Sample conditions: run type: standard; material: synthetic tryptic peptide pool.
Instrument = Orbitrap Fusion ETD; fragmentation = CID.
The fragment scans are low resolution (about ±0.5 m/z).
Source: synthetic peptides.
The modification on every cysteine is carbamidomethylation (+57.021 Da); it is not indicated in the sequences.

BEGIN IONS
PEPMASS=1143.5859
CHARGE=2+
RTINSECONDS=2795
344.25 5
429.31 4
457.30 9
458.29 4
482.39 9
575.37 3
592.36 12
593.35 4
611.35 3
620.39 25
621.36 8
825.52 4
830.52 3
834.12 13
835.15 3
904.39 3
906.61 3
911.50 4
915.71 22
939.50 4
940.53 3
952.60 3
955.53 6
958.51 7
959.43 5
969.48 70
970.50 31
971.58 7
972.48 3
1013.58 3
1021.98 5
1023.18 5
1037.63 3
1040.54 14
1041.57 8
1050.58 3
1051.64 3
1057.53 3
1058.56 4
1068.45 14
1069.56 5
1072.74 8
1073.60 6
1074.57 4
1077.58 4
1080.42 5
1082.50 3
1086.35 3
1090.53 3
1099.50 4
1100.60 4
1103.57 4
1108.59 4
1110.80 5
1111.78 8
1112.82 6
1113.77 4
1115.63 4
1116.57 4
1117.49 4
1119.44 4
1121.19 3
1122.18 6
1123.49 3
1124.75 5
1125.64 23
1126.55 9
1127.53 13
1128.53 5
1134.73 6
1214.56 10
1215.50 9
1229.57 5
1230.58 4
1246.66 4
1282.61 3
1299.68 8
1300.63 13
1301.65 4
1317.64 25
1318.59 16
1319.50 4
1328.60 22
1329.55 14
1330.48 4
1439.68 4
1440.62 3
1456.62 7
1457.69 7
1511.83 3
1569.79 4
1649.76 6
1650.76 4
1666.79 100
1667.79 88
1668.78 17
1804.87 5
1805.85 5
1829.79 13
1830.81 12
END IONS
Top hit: PFVLYPLQNSSAPCTEPLPR 99%
Elemental formula: C104H160N26O30S
Calculated monoisotopic mass: 2285.1514 Da
Matched intensity: 72%
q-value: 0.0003
Observed mass: 2285.157 Da
Peptide ends: one end was not made by the enzyme
Residues the ladder does not order: P1-V3, P13-T15, P17-R20
Fragment annotation:
1666.79 → y15
1667.79 → y15 13C
969.48 → y8
970.50 → y8 13C
620.39 → b5
1317.64 → b12
915.71 → y16^2
1328.60 → y12
1318.59 → b12 13C
1040.54 → y9
1329.55 → y12 13C
834.12 → y15^2
1829.79 → y16
1300.63 → b12-NH3
1127.53 → y10
1830.81 → y16 13C
592.36 → a5
1214.56 → y11
457.30 → b4
482.39 → y4
1215.50 → y11 13C
621.36 → b5 13C
1072.74 → b9
1041.57 → y9 13C
1299.68 → b12-H2O
958.51 → b8
1456.62 → y13
1457.69 → y13 13C
1073.60 → b9 13C
1649.76 → y15-NH3
1804.87 → b16
1229.57 → b11-NH3
1128.53 → y10 13C
1805.85 → b16 13C
959.43 → b8 13C
344.25 → b3
1230.58 → b11-NH3 13C
1650.76 → y15-NH3 13C
1246.66 → b11
1301.65 → b12-NH3 13C
429.31 → a4
1569.79 → y14
1439.68 → y13-NH3
458.29 → b4 13C
830.52 → b7
611.35 → y5
1440.62 → y13-NH3 13C